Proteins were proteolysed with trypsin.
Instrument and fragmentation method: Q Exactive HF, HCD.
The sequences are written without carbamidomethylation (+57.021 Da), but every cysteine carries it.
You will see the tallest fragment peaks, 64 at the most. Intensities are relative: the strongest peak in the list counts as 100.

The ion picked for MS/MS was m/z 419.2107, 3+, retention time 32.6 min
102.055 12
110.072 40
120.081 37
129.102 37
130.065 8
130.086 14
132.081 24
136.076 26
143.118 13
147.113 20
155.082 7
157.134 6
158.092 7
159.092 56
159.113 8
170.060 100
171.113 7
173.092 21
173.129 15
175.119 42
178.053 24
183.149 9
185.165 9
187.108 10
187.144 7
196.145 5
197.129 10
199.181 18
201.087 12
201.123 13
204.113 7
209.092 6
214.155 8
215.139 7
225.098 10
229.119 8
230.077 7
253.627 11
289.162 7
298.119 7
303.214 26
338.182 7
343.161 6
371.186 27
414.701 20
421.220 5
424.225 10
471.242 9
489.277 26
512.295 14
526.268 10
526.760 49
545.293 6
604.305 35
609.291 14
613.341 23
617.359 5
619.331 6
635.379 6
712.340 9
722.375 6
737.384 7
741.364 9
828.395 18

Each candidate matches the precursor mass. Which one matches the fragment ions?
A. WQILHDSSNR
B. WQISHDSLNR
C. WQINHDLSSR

B, that is, WQISHDSLNR. b and y ions that find a matching peak: 5 for A, 9 for B and 4 for C.

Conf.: 99%
Assignments:
110.072 immonium H
158.092 y1-NH3
159.092 immonium W
175.119 y1
289.162 y2
298.119 b2-NH3
338.182 internal-ISH
371.186 y6++
414.701 y7++
471.242 y8++
489.277 y4
526.268 y9-H2O++
526.760 y9-NH3++
604.305 y5
741.364 y6
828.395 y7